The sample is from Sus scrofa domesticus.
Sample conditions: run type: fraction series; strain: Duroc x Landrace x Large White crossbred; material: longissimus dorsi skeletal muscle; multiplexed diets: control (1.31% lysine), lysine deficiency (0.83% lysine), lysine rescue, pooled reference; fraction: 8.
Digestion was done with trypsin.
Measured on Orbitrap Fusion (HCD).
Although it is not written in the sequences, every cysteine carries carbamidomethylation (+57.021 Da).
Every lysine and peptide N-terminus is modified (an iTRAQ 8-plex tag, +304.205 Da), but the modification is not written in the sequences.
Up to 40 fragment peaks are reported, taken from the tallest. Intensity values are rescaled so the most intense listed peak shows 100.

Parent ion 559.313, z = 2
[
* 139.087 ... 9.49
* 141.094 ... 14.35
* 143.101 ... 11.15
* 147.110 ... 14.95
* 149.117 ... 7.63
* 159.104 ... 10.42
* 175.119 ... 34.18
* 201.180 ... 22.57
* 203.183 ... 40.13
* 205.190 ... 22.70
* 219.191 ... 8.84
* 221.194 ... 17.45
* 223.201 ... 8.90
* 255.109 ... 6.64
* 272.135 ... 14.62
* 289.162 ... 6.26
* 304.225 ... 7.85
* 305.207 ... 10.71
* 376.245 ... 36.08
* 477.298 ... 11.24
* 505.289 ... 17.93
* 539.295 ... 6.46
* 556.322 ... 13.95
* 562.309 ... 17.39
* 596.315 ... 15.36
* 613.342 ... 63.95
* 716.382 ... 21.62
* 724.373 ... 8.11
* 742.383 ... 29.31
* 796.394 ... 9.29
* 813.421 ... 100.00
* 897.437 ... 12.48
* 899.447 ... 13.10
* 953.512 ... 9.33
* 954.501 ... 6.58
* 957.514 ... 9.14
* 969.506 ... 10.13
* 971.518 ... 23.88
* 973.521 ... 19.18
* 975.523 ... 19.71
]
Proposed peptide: AEGPGLNR
Certainty: 99%
Modifications: only the fixed ones
Bonds covered: 6 of 7
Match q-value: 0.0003
Fragment ions: y1 at 175.119; y2 at 289.162; y5 at 556.322; y6 at 613.342; y7 at 742.383; b1 at 376.245; b2 at 505.289; b3 at 562.309; b5 at 716.382; y2-NH3 at 272.135; y5-NH3 at 539.295; y6-NH3 at 596.315; y7-H2O at 724.373; a2 at 477.298